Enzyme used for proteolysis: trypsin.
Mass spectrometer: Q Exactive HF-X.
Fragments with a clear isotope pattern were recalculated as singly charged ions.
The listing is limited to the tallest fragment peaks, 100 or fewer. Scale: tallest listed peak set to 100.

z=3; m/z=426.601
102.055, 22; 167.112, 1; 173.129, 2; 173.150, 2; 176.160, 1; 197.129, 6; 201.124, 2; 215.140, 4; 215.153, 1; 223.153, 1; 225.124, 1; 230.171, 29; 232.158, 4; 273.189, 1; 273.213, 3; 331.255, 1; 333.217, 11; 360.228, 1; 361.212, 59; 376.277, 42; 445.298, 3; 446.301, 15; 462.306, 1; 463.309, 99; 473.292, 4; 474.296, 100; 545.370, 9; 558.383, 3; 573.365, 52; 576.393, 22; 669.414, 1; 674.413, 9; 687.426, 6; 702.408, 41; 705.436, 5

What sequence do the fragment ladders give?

The neutral mass of the precursor (m/z 426.601, 3+) is 1276.781 Da.

y series, read from the C-terminus, beginning at water plus a proton (19.018):
y1 376.277: +357.259 = K(+229.16)
y2 463.309: +87.032 = S
y3 576.393: +113.084 = L/I
y4 705.436: +129.043 = E
From the last y ion up to MH+: 572.35 = an open gap

Here is the b series, read from the N-terminus and starting from a proton (1.007):
b1 361.212: +360.205 = M with the terminal +229.16
b2 474.296: +113.084 = L/I
b3 573.365: +99.069 = V
b4 702.408: +129.043 = E
Gap from the last b ion to MH+ - H2O: 557.37 = an open gap

The peptide assignment is (tmt)-MLVELSK(tmt), for which the calculated mass is 1276.783 Da. The mass differences alone cannot distinguish L from I.

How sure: very strong
Explained peaks: E immonium 102.055; LS-CO internal 173.129; LS internal 201.124; y2-H2O^2 223.153; cleaved tag 230.171; y2^2 232.158; a1 333.217; b1 361.212; y1 376.277; y2-H2O 445.298; a2 446.301; y2 463.309; b2 474.296; a3 545.370; y3-H2O 558.383; b3 573.365; y3 576.393; a4 674.413; y4-H2O 687.426; b4 702.408; y4 705.436